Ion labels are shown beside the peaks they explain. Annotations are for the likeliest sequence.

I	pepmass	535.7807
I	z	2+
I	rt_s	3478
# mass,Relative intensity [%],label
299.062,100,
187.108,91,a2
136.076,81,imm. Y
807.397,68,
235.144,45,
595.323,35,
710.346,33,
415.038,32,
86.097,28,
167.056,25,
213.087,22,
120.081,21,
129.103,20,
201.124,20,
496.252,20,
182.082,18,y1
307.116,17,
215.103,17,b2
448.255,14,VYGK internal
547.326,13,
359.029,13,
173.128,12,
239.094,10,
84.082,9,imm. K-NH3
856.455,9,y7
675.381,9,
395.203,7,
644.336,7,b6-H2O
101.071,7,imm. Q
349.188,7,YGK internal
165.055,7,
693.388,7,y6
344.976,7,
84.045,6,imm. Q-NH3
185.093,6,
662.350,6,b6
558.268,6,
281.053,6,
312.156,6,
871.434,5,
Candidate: DVYGKVVQY 0.98
Modifications: none; Monoisotopic mass: 1069.5444 Da; Explained intensity: 32%; Bonds covered: 4 of 8; From protein: D-glucuronyl C5-epimerase (GLCE, O94923); Position in protein: 138-146; Species: Homo sapiens; Measured neutral mass: 1069.547 Da; Stretches of unproven order: D1-V2, G4-V6, V7-Q8

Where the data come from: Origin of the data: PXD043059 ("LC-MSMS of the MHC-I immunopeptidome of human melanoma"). The sample derives from Homo sapiens. Sample details: extract: MHC class I immunoprecipitated peptides. Undigested sample; no protease applied. Measured on orbitrap.